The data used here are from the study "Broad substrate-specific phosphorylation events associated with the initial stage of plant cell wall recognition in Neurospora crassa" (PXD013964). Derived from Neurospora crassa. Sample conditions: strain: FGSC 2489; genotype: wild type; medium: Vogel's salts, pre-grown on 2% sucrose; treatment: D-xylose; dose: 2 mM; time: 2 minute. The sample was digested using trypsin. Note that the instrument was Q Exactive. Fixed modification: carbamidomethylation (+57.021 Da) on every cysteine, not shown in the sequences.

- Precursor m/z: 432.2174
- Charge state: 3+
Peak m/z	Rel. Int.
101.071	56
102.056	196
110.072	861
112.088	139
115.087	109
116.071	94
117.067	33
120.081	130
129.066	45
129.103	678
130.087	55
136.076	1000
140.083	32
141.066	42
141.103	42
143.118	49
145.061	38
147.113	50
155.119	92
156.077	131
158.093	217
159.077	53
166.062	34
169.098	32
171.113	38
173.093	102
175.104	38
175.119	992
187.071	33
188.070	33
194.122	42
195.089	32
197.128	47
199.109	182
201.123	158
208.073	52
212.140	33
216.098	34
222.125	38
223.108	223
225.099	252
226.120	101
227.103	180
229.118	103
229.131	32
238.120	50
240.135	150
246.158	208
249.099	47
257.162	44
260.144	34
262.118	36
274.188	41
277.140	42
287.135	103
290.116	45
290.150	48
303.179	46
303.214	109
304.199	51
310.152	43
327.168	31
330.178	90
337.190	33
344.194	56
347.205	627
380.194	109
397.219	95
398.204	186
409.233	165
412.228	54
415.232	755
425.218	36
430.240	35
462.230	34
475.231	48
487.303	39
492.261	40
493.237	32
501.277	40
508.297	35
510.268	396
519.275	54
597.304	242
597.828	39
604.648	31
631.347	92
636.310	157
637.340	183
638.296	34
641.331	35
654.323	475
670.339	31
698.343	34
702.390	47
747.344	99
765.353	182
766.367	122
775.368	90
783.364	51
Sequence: KQSAPEGSYTAR (0.99)
PTMs: none; Calculated monoisotopic mass: 1293.6313 Da; Share of listed intensity explained: 58%; Bond coverage: 10 of 11; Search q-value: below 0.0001; Protein match: Histidine biosynthesis trifunctional protein (his-3, P07685); Precursor neutral mass: 1293.630 Da; Stretches of unproven order: K1-Q2
Fragment annotation: {"imm(Q)": 101.07, "imm(E)": 102.06, "imm(R-NH3)": 112.09, "internal GS-CO": 117.07, "b2-H2O 2+": 120.08, "imm(Y)": 136.08, "internal SA-H2O": 141.07, "internal AP-CO": 141.10, "internal GS": 145.06, "y1-NH3": 158.09, "internal SA": 159.08, "internal AP": 169.10, "internal TA": 173.09, "y1": 175.12, "internal EG": 187.07, "internal PE-CO": 199.11, "internal QS": 216.10, "internal PE": 227.10, "y2-NH3": 229.13, "b2-NH3": 240.14, "y2": 246.16, "b2": 257.16, "internal QSA": 287.14, "y5-H2O 2+": 290.15, "b3-NH3": 327.17, "y3-NH3": 330.18, "b3": 344.19, "y3": 347.21, "b4-H2O": 397.22, "b4-NH3": 398.20, "b4": 415.23, "y4-H2O": 492.26, "y4-NH3": 493.24, "y4": 510.27, "y5": 597.30, "y6-H2O": 636.31, "b6": 641.33, "y6": 654.32, "b7": 698.34, "y7-H2O": 765.35, "y7": 783.36}